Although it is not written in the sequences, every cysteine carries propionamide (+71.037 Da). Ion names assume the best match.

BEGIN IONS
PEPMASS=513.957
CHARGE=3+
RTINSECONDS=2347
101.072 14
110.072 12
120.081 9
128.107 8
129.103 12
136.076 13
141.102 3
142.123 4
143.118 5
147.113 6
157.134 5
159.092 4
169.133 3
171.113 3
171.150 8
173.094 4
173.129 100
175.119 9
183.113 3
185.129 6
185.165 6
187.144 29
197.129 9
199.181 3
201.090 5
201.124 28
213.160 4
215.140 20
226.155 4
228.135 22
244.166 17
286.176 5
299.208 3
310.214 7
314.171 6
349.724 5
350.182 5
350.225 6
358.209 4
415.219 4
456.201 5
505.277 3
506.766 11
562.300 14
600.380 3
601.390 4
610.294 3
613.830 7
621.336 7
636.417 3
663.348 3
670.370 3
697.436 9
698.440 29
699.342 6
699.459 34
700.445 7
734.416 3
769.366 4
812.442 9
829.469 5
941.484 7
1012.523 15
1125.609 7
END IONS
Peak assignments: y1 +K = 147.113 | y2 +P = 244.166 | y3 +N = 358.209 | y4 +F = 505.277 | y5 +G = 562.300 | y6(2+) +H = 350.182 | y7 +L = 812.442 | y8 +E = 941.484 | y9 +A = 1012.523 | y9(2+) = 506.766 | y10 +L = 1125.609 | y11(2+) +T = 613.830 | y12(2+) +I = 670.370 | b2 +TV = 201.124 | y1-18 = 129.103 | y2-18 = 226.155 | b2-18 = 183.113 | a2 = 173.129 | int(LA-28) = 157.134 | int(LA) = 185.129 | int(VI-28) = 185.165 | int(IT-28) = 187.144 | int(IT-18) = 197.129 | int(VI) = 213.160 | int(IT) = 215.140 | int(TLA) = 286.176 | int(LAE) = 314.171 | int(TLAE) = 415.219 | int(HGFN) = 456.201 | immonium H = 110.072 | immonium F = 120.081
Proposed peptide: TVITLAELHGFNPK
Certainty: 99%
Other candidates: nothing close
PTMs: none
Monoisotopic mass: 1538.8457 Da
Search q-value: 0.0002
Measured neutral mass: 1538.849 Da
Stretches of unproven order: T1-V2

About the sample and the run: Proteolytic enzyme: trypsin. The mass spectrometer used for acquisition was Q Exactive.